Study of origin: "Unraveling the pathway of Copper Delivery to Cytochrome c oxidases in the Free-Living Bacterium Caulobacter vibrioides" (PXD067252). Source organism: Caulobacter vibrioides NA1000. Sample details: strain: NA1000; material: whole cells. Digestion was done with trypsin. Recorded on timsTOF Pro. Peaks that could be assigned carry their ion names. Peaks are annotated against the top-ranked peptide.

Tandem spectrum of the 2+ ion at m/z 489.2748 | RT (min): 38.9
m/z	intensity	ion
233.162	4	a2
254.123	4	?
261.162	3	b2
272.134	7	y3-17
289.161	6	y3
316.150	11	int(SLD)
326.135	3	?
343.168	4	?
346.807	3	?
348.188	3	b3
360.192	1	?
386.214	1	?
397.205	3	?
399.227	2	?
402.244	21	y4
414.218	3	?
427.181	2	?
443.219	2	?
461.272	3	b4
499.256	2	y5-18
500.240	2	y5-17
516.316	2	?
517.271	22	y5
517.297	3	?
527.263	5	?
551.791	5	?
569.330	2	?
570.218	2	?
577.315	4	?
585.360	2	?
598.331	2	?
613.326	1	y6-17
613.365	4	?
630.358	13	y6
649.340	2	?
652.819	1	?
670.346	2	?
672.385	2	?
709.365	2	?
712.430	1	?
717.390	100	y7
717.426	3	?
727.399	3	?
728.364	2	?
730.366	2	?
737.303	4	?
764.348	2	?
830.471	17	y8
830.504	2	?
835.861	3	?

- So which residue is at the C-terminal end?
  Arginine (R)

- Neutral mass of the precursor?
  Multiplying (m/z − 1.00728) by 2 gives a neutral mass of 976.535 Da.

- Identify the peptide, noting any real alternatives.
  FLSLDLGGR
Probability: 99%

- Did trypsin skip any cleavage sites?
  Zero.

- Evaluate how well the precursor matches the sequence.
  Theory gives m/z 489.2744; the error is then +0.9 ppm.

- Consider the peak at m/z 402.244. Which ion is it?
  The ion y4 gives the peak at m/z 402.244; it corresponds to the last 4 residues (LGGR), charge 1+.